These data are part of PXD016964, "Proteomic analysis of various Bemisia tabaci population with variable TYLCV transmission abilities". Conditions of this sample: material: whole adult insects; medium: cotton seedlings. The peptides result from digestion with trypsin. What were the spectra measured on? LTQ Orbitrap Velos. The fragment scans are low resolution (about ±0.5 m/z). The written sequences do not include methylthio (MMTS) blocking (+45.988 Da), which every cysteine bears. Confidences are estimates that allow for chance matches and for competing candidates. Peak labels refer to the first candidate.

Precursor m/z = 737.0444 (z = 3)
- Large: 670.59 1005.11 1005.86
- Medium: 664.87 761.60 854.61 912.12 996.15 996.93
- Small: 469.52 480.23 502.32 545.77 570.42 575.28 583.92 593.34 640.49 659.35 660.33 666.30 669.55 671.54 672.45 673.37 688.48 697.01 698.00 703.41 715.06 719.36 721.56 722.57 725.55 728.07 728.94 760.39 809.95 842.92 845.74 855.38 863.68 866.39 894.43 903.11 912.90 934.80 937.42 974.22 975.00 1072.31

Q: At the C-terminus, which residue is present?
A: Arginine (R).

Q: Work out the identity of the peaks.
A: 583.92 y9^2, 640.49 y10^2, 670.59 y15^3, 672.45 y5, 673.37 y5 M+1, 761.60 y12^2, 854.61 y13^2, 912.12 y14^2, 996.15 y15-H2O^2, 1005.11 y15^2

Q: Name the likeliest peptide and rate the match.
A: TVWDWELLNDHKPIWTR [99%]

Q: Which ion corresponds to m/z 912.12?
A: You are looking at y14^2 at m/z 912.12, which corresponds to the last 14 residues (DWELLNDHKPIWTR), charge 2+.

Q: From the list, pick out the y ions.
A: y5, y9, y10, y12, y13, y14 and y15.

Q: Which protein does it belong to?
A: Heat shock protein 83 (BEMITA_LOCUS7799, A0A7S5HG21), residues 335 to 351.